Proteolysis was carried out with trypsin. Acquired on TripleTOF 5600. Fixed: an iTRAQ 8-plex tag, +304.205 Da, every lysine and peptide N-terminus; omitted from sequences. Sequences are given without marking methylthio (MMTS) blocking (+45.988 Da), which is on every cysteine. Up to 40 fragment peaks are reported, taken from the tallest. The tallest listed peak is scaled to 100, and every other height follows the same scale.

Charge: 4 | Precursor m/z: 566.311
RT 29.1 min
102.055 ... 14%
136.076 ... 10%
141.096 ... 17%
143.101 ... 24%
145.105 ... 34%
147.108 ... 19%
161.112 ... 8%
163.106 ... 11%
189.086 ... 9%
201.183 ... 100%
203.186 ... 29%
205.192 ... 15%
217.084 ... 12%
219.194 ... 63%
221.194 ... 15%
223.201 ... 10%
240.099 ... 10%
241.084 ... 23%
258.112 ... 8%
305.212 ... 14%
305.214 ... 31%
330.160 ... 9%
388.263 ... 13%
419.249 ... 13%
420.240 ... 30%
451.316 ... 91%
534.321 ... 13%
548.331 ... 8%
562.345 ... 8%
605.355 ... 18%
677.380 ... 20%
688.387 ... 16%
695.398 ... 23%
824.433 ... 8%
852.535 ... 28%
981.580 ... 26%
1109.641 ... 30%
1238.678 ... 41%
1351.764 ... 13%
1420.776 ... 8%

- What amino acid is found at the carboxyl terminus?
  K, lysine.

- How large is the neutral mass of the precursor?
  The calculation (m/z − 1.00728) × 4 returns 2261.215 Da.

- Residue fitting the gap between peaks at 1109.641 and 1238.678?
  The distance between the peaks is 129.037, which fits the residue mass of glutamate (E), 129.043.

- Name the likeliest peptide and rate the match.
  DKEQELSEEDK
Assignment confidence: almost certain, 99%

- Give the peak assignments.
  102.06 [imm. E]; 305.21 [tag ion]; 420.24 [b1]; 451.32 [y1]; 548.33 [y2-H2O]; 677.38 [y3-H2O]; 824.43 [y4]; 852.54 [b2]; 981.58 [b3]; 1109.64 [b4]; 1238.68 [b5]; 1351.76 [b6]; 1420.78 [b7-H2O]

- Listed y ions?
  y1 and y4.

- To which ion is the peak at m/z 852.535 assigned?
  At m/z 852.535 the ion is b2, which denotes the first 2 residues (DK), charge 1+.